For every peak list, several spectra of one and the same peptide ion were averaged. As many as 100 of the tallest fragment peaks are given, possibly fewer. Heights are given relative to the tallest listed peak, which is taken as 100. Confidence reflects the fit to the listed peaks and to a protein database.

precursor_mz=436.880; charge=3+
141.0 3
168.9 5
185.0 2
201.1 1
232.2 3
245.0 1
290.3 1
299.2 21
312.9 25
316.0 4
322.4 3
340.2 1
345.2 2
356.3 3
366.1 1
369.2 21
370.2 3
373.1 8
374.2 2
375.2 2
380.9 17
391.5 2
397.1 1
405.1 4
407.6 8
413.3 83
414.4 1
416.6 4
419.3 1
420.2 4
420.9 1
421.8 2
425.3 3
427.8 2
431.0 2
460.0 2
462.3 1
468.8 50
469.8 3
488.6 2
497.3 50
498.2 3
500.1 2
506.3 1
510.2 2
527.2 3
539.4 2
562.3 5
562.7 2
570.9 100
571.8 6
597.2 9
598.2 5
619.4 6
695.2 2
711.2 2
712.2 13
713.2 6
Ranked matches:
* APFGPGANPMHGR	99%
Modifications: none
Chemical formula: C57H85N19O15S
Protein match: Formate acetyltransferase 1 (pflB, P09373)
Residues: 628-640
Protein's organism: Escherichia coli
Peak labels: y11^2 (570.9), y12^3 (413.3), y9^2 (468.8), y10^2 (497.3), y9^3 (312.9), y3 (369.2), y5^2 (299.2), y11^3 (380.9), b8 (712.2), y5 (597.2), b4 (373.1), b8 13C (713.2), y12^2 (619.4), b2 (168.9), b3 (316.0), y8^2 (420.2), b9^2 (405.1), y3 13C (370.2), a2 (141.0), b6 (527.2), b8-NH3 (695.2), y6 (711.2), b4 13C (374.2)

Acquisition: Derived from Escherichia coli. The fragmentation method was CID. MS2 resolution: low (0.5 m/z tolerance).